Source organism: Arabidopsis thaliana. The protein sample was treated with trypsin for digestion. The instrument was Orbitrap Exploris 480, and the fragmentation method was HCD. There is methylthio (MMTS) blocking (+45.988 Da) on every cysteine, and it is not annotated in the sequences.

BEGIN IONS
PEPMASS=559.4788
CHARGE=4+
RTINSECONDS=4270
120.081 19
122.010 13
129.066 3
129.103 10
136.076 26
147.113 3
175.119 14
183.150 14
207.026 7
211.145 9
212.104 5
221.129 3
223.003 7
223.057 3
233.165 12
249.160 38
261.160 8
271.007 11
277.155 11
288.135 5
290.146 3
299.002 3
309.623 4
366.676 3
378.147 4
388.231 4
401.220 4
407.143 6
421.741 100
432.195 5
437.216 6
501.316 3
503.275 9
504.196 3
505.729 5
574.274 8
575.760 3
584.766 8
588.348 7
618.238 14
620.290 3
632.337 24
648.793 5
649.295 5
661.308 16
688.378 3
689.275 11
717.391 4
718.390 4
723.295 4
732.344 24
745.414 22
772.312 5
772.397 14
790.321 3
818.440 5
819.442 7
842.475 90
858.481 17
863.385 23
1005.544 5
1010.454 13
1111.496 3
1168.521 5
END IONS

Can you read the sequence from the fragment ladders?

For the precursor at m/z 559.4788 in charge state 4+, the neutral mass is 2233.886 Da.

Reading the y ions from the C-terminus, with water plus a proton (19.018) as the start:
y1 175.119: +156.101 = R
y2 290.146: +115.027 = D
y3 437.216: +147.070 = F
y4 574.274: +137.058 = H
y5 661.308: +87.034 = S
y6 732.344: +71.036 = A
y7 863.385: +131.041 = M
y8 1010.454: +147.069 = F
y9 1111.496: +101.042 = T
y10 1168.521: +57.025 = G
Subtract the last y ion from the whole peptide (MH+): 1066.37 = a gap, left open

b ladder (N-terminus first), start = proton (1.007):
b ion 407.143: +406.136 = a gap, left open
b ion 504.196: +97.053 = P
b ion 618.238: +114.042 = N
b ion 689.275: +71.037 = A
b ion 790.321: +101.046 = T

Across the two ladders, b 790.321 to the complement of y 1168.521: 277.06 = a gap that could be C(+45.99) + Q

Combined: <406.136>PNAT<277.06>GTFMASHFDR. These steps give only the mass of each gap.

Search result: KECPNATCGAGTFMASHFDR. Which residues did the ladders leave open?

KEC[Methylthio] weighs 406.134, for the gap of 406.136.
C[Methylthio]GA weighs 277.055, for the gap of 277.06.
Calculated mass 2233.884 Da; observed 2233.886 Da.

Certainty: 99%
Peak identities:
120.08	imm(F)
175.12	y1
290.15	y2
309.62	b5²⁺
366.68	y6²⁺
407.14	b3
432.20	y7²⁺
437.22	y3
504.20	b4
505.73	y8²⁺
574.27	y4
575.76	y10-H2O²⁺
584.77	y10²⁺
618.24	b5
620.29	y11²⁺
648.79	y12²⁺
649.30	y12²⁺ iso1
661.31	y5
689.28	b6
723.30	y13²⁺
732.34	y6
772.31	b7-H2O
790.32	b7
863.39	y7
1010.45	y8
1111.50	y9
1168.52	y10